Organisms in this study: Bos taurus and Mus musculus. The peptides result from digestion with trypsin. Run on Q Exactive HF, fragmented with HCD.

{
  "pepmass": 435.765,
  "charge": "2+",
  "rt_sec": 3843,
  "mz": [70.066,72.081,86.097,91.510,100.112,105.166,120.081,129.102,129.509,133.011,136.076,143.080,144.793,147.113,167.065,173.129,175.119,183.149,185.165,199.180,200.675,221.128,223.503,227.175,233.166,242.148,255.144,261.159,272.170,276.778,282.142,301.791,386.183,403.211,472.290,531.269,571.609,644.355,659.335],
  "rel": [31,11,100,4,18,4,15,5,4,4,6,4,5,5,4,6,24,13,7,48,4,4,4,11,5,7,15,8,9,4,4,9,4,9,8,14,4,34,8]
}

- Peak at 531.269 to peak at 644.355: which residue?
  They sit 113.086 apart, and that matches leucine or isoleucine (L/I) (residue mass 113.084).

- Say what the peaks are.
  175.119 [y1 +R]; 272.170 [y2 +P]; 403.211 [y3 +M]; 531.269 [y4 +Q]; 644.355 [y5 +L]; 227.175 [b2 +LI]; 255.144 [y2-NH3]; 386.183 [y3-NH3]; 199.180 [a2]; 242.148 [LQ internal]; 70.066 [immonium P]; 86.097 [immonium L/I]

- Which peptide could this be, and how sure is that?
  LILQMPR
P(correct): 0.95
Competing matches: none found

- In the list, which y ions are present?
  y1, y2, y3, y4 and y5.

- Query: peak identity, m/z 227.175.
  Assignment for m/z 227.175: b2, i.e. the first 2 residues (LI), charge 1+.

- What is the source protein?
  Elongator complex protein 1 (Elp1, Q7TT37, Mus musculus), residues 708 to 714; the same sequence is also encoded elsewhere (other genes: 3).

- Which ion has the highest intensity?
  The peak at m/z 86.097 is assigned to immonium L/I, which represents the immonium ion of leucine or isoleucine.